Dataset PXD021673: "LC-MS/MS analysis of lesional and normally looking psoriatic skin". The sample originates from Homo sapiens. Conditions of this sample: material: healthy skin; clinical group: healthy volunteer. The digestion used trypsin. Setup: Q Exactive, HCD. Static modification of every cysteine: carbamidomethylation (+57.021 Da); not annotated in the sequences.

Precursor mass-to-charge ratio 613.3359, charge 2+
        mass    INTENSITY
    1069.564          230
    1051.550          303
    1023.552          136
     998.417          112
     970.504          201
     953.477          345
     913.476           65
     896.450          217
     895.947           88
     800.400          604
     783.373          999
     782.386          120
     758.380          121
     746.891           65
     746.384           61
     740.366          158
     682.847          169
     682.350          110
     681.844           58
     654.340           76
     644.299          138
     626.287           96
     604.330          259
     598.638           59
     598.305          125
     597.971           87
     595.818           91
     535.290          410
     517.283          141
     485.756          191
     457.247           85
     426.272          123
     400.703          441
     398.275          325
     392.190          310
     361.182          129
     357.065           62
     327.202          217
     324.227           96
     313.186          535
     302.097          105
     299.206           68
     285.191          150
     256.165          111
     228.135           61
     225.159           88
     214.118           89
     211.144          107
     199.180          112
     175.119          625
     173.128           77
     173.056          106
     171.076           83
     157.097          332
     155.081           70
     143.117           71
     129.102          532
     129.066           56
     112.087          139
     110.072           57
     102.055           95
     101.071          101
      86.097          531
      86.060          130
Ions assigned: L/I immonium 86.097; E immonium 102.055; R-17 immonium 112.087; a2 129.102; int. PG 155.081; b2 157.097; y1 175.119; int. LP 211.144; b3 256.165; a4 285.191; b4 313.186; y3 361.182; y7-17^2+ 392.190; a5 398.275; y7^2+ 400.703; b5 426.272; y8^2+ 457.247; y9^2+ 485.756; y4 517.283; y10^2+ 535.290; p-18^2+ 604.330; int. PGQ(deam)RGE 626.287; y7-18 782.386; y7-17 783.373; y7 800.400; y8-17 896.450; y8 913.476; y9-17 953.477; y9 970.504; a11 1023.552; b11 1051.550; y10 1069.564
Interpretation: GVVGLPGQ(deam)RGER
How sure: 0.95
Lower-ranked matches: none
Formula: C51H88N18O17; Monoisotopic mass: 1224.6575 Da; Precursor mass error: -0.2 ppm; Matched intensity: 74%; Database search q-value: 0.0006; Protein: Collagen alpha-1(I) chain (COL1A1, P02452); Species: Homo sapiens